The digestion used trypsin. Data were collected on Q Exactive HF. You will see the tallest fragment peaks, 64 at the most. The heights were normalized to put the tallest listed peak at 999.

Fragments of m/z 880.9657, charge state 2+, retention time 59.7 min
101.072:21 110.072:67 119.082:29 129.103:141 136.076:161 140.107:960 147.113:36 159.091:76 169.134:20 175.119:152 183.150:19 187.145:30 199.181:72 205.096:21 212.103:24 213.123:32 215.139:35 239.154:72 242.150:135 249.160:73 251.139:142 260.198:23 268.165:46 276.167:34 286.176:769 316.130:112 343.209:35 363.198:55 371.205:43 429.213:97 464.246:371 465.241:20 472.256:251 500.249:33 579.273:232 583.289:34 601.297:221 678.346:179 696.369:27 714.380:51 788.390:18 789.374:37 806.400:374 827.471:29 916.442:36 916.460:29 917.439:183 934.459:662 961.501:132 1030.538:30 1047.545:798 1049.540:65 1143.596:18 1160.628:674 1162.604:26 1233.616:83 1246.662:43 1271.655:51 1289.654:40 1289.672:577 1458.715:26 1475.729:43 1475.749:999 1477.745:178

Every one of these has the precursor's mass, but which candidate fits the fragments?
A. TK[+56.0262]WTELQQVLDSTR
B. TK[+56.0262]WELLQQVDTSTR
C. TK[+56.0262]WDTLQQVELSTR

Choice B, TK[+56.0262]WELLQQVDTSTR. The matched b and y ions number 7 for A, 17 for B and 8 for C.

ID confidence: fairly high, 90%
Fragment matches:
m/z 1475.749: y12
m/z 1047.545: y9
m/z 286.176: b2
m/z 1160.628: y10
m/z 934.459: y8
m/z 1289.672: y11
m/z 806.400: y7
m/z 464.246: y4
m/z 472.256: b3
m/z 579.273: y5
m/z 601.297: b4
m/z 917.439: y8-NH3
m/z 678.346: y6
m/z 175.119: y1
m/z 242.150: LQ internal
m/z 316.130: WE internal
m/z 429.213: WEL internal
m/z 159.091: W immonium
m/z 363.198: y3
m/z 1271.655: y11-H2O
m/z 714.380: b5
m/z 268.165: b2-H2O
m/z 371.205: K[+56.0262]W internal
m/z 789.374: y7-NH3
m/z 916.442: y8-H2O
m/z 276.167: y2
m/z 583.289: b4-H2O
m/z 500.249: K[+56.0262]WE internal
m/z 827.471: b6
m/z 696.369: b5-H2O
m/z 1458.715: y12-NH3
m/z 101.072: Q immonium
m/z 788.390: y7-H2O
m/z 1143.596: y10-NH3